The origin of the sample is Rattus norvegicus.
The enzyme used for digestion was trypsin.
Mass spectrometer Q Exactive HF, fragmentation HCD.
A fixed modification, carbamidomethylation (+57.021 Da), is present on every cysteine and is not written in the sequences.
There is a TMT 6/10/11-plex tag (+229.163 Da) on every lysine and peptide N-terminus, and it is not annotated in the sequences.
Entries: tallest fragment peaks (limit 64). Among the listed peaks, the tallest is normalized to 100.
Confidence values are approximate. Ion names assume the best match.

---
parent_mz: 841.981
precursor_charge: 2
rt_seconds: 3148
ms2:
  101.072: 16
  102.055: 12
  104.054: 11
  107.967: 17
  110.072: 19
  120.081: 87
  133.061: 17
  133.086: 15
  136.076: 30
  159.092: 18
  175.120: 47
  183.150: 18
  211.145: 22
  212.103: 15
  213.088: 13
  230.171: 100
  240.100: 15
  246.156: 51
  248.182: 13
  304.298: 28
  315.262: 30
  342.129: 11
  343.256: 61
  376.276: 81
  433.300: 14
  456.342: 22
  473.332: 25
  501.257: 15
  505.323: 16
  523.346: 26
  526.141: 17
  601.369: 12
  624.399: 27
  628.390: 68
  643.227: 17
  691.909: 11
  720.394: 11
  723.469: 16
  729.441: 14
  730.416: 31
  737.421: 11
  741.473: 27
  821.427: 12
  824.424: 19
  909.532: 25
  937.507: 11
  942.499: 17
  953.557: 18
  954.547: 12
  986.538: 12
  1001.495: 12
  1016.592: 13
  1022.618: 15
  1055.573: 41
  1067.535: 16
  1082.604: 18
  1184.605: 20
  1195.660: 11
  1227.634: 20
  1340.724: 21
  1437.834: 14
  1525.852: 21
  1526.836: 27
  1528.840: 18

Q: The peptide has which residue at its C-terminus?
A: The residue is arginine (R).

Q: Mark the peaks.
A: 175.12 is y1; 246.16 is y2; 601.37 is y5; 730.42 is y6; 942.50 is y8; 1055.57 is y9; 1227.63 is y11; 1340.72 is y12; 343.26 is b1; 456.34 is b2; 628.39 is b4; 741.47 is b5; 953.56 is b7; 1082.60 is b8; 1195.66 is b9; 723.47 is b5-H2O; 315.26 is a1; 342.13 is internal PDE; 102.06 is immonium E; 230.17 is whole tag

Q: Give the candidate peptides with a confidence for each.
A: LLGDLPDELLEAR
Confidence in the match: secure, 99%

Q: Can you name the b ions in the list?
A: b1, b2, b4, b5, b7, b8 and b9.

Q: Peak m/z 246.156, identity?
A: The peak at m/z 246.156 is y2: the last 2 residues (AR), charge 1+.